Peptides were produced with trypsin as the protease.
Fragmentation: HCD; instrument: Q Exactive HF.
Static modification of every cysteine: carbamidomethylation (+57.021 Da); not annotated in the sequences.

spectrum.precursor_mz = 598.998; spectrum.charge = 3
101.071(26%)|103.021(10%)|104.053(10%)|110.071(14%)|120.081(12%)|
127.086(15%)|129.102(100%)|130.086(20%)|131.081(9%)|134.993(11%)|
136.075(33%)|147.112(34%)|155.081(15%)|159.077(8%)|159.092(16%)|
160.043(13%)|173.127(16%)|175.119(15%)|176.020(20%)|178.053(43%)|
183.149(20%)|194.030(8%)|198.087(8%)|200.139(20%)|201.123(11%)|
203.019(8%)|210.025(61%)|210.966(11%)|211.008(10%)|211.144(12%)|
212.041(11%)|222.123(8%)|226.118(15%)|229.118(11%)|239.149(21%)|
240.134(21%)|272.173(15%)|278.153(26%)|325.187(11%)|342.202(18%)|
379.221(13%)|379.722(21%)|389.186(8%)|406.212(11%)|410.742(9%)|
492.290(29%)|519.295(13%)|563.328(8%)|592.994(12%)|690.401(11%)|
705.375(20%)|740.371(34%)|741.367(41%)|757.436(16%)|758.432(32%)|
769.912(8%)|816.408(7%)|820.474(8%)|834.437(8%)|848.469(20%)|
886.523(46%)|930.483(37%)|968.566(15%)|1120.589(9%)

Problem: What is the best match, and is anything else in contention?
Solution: QKQNRPIPQWIQMK
Match confidence: near certain, 99%

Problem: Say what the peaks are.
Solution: [(147.11, "y1"), (278.15, "y2"), (406.21, "y3"), (519.30, "y4"), (705.38, "y5"), (930.48, "y7"), (769.91, "y12²⁺"), (129.10, "y1-H2O"), (130.09, "y1-NH3"), (389.19, "y3-NH3"), (816.41, "y6-NH3"), (239.15, "b2-H2O"), (240.13, "b2-NH3"), (120.08, "b2-H2O²⁺"), (848.47, "b7-NH3"), (101.07, "a1"), (592.99, "parent-H2O³⁺"), (104.05, "imm(M)"), (159.09, "imm(W)")]

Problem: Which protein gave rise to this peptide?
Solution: Large ribosomal subunit protein eL39-like (Rpl39l, Q9CQD0), residues 17 to 30.

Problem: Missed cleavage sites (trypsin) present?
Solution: 1, after K2.